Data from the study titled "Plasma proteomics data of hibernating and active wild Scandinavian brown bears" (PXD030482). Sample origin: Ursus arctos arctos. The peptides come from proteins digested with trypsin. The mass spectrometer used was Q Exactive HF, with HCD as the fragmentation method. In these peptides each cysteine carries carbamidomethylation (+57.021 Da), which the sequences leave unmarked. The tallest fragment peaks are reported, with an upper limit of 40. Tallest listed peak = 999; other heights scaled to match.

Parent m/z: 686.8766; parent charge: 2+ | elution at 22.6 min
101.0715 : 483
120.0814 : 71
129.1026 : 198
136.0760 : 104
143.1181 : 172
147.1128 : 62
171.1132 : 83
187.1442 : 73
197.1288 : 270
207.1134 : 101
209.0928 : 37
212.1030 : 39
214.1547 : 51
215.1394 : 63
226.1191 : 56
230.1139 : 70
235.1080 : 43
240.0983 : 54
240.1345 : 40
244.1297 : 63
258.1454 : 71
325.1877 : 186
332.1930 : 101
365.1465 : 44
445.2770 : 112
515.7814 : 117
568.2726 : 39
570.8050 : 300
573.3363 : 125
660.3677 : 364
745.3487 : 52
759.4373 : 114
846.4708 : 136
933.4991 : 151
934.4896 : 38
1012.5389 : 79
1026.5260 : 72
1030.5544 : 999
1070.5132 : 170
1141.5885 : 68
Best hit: LTQPSSVSGALGQK
Probability: 0.99
Chemical formula: C58H101N17O21
Calculated monoisotopic mass: 1371.7358 Da
Mass error: +2.1 ppm
Share of listed intensity explained: 83%
Backbone bonds with an ion: 10 of 13
Termini: one end was not made by the enzyme
Interpreted peaks: 147.11 -> y1; 332.19 -> y3; 445.28 -> y4; 573.34 -> y6; 660.37 -> y7; 759.44 -> y8; 846.47 -> y9; 933.50 -> y10; 1030.55 -> y11; 515.78 -> y11(2+); 215.14 -> b2; 129.10 -> y1-H2O; 258.15 -> y2-NH3; 1012.54 -> y11-H2O; 1141.59 -> y12-NH3; 570.81 -> y12-H2O(2+); 197.13 -> b2-H2O; 325.19 -> b3-H2O; 187.14 -> a2; 143.12 -> LG-CO internal; 171.11 -> LG internal; 212.10 -> TQ-H2O internal; 226.12 -> QP internal; 230.11 -> TQ internal; 244.13 -> VSG internal; 101.07 -> Imm-Q